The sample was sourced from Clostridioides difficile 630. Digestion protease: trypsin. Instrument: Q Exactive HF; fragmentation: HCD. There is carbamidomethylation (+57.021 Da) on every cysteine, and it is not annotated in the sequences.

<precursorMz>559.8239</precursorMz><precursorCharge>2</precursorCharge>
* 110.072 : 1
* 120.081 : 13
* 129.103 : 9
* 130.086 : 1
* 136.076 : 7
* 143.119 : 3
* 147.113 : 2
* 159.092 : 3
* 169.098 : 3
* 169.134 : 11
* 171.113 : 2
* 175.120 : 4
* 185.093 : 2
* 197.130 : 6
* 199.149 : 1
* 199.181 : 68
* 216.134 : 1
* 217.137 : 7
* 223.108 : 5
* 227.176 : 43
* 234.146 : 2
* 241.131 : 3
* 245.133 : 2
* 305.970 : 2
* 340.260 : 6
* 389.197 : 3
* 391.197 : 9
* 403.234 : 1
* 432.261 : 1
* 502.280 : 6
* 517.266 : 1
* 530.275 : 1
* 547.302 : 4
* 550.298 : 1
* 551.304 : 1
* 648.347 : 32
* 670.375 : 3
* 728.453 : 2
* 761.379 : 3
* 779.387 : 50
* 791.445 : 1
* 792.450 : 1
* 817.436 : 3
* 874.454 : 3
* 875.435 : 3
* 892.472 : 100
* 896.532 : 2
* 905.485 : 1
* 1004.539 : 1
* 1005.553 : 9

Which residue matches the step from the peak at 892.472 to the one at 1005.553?
Observed 113.081, residue mass 113.084, matched to leucine or isoleucine (L/I).

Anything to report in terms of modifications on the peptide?
Nope.

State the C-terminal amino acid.
Glycine (G).

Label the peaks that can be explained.
223.11,y2
391.20,y4
547.30,y5
648.35,y6
779.39,y7
892.47,y8
1005.55,y9
227.18,b2
340.26,b3
728.45,b6
896.53,b8
530.28,y5-NH3
761.38,y7-H2O
874.45,y8-H2O
199.18,a2
551.30,precursor-NH3 2+
169.10,internal-PA
217.14,internal-LM-CO
245.13,internal-LM
389.20,internal-MTR
502.28,internal-LMTR
120.08,immonium F

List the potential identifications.
LLLMTRPAFG - confident

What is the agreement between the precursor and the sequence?
The calculated m/z is 559.8232, so the error is +1.3 ppm.